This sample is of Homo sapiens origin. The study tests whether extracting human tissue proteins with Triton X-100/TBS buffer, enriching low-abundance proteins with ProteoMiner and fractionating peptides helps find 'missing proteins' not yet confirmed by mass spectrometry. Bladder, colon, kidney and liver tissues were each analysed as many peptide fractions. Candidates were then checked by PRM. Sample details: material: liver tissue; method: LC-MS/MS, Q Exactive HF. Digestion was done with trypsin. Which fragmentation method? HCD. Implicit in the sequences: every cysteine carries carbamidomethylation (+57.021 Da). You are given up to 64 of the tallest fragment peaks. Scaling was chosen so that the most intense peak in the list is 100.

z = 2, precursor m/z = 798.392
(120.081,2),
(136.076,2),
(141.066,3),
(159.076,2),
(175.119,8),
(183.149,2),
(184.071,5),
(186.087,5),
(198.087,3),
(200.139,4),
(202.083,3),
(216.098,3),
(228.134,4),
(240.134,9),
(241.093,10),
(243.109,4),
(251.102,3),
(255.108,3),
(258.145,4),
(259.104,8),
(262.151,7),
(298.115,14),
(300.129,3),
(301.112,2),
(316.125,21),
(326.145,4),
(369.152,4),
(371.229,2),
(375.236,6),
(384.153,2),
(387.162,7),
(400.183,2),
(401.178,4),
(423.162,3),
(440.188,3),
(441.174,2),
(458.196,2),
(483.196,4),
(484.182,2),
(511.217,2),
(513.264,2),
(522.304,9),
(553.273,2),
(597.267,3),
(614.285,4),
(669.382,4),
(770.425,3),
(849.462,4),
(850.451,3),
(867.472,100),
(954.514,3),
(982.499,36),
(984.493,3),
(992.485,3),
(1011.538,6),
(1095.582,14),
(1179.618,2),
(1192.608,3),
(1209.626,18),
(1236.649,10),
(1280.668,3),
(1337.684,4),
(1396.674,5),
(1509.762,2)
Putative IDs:
#1 (+43.01)-GTGGANIDPTFFLSR	very strong
PTMs: carbamylation on the N-terminus; Molecular formula: C70H106N20O23; Calculated mass: 1594.7740 Da; Matched intensity: 78%; Protein's organism: Homo sapiens; Order taken from the database: G1-T2, T10-F11
Fragment matches: F immonium 120.081 | internal TG-H2O 141.066 | internal TG 159.076 | y1 175.119 | b2-H2O 184.071 | internal AN 186.087 | internal TGG-H2O 198.087 | internal NI-CO 200.139 | b2 202.083 | internal TGG 216.098 | internal NI 228.134 | b3-H2O 241.093 | internal GAN 243.109 | b3 259.104 | y2 262.151 | b4-H2O 298.115 | internal GGAN 300.129 | b4 316.125 | b5-H2O 369.152 | y3 375.236 | b5 387.162 | b6-H2O 483.196 | b6-NH3 484.182 | y4 522.304 | b7-NH3 597.267 | b7 614.285 | y6 770.425 | y7-H2O 849.462 | y7-NH3 850.451 | y7 867.472 | y8 982.499 | y9 1095.582 | y10-NH3 1192.608 | y10 1209.626 | y11 1280.668 | y12 1337.684